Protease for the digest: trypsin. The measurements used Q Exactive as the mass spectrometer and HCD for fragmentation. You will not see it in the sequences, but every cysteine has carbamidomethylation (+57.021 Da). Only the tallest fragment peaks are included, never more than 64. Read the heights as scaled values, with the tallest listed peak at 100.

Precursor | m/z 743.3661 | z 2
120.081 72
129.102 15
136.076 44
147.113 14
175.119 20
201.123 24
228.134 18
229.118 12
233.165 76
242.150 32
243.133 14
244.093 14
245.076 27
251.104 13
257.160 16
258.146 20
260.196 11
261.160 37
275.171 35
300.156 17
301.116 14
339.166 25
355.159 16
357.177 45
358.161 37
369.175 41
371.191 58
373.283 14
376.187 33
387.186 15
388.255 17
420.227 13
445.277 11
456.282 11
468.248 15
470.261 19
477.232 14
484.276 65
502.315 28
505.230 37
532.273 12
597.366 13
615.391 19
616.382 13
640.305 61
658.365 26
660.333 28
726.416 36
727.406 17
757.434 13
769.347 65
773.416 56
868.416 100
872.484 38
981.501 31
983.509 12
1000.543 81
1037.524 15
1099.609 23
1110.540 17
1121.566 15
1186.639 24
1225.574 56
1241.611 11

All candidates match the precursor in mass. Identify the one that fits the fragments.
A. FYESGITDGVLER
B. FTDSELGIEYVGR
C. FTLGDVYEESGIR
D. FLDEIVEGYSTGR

Answer: D

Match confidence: near certain
Peak assignments:
868.416: y(8)
233.165: a(2)
120.081: immonium F
769.347: y(7)
640.305: y(6)
1225.574: y(11)
136.076: immonium Y
261.160: b(2)
505.230: b(4)
358.161: internal-LDE
376.187: b(3)
981.501: y(9)
175.119: y(1)
1110.540: y(10)
477.232: a(4)